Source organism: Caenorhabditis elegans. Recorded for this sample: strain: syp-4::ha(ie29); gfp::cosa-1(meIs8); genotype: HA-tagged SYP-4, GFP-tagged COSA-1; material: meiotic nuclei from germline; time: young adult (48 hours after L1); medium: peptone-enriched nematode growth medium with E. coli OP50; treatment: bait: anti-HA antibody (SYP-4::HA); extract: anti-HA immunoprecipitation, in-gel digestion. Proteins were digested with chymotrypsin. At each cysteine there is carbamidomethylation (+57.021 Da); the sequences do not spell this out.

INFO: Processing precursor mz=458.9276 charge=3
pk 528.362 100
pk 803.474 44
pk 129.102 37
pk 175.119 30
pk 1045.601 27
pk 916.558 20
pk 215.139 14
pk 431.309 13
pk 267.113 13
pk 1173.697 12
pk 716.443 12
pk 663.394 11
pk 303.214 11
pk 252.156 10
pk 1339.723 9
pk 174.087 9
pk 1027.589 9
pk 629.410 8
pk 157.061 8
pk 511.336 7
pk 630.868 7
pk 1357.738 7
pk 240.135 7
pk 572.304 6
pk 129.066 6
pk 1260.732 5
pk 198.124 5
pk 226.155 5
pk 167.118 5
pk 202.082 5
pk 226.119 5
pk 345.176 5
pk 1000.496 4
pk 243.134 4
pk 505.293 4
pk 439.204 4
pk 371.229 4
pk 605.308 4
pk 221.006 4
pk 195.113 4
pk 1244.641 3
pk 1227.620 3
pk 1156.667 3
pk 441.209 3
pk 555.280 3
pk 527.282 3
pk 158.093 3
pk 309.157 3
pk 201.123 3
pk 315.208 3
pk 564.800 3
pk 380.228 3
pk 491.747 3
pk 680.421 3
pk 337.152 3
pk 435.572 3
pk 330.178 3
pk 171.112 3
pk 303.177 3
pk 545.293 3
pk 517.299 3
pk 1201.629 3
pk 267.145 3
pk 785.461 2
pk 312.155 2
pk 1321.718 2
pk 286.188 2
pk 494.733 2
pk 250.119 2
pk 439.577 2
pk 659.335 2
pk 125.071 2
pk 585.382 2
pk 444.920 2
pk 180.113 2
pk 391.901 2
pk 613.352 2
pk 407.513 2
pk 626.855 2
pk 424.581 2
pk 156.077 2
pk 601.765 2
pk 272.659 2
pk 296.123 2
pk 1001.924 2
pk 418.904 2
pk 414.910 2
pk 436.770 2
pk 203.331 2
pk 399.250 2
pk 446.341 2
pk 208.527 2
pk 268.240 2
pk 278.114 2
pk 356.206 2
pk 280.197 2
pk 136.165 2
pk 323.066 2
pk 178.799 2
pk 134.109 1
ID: NSKEISSTPKKR
How sure: 0.99
Precursor error: -1.2 ppm
Intensity explained: 60%
Cleavages seen: 11 of 11
From protein: HMG box domain-containing protein (penr-1, O16487)
Location: 251-262
Precursor neutral mass: 1373.761 Da
Residues the ladder does not order: none
Annotated peaks:
158.093	y1-NH3
174.087	a2
175.119	y1
201.123	IS internal
202.082	b2
215.139	EI-CO internal
226.155	PK internal
243.134	EI internal
286.188	y2-NH3
303.214	y2
315.208	y5++
330.178	b3
345.176	SKE internal
371.229	KEI internal
391.901	y10+++
431.309	y3
441.209	b4-H2O
511.336	y4-NH3
528.362	y4
555.280	b5-NH3
572.304	b5
629.410	y5
630.868	y11++
659.335	b6
716.443	y6
785.461	y7-H2O
803.474	y7
916.558	y8
1027.589	y9-H2O
1045.601	y9
1156.667	y10-NH3
1173.697	y10
1260.732	y11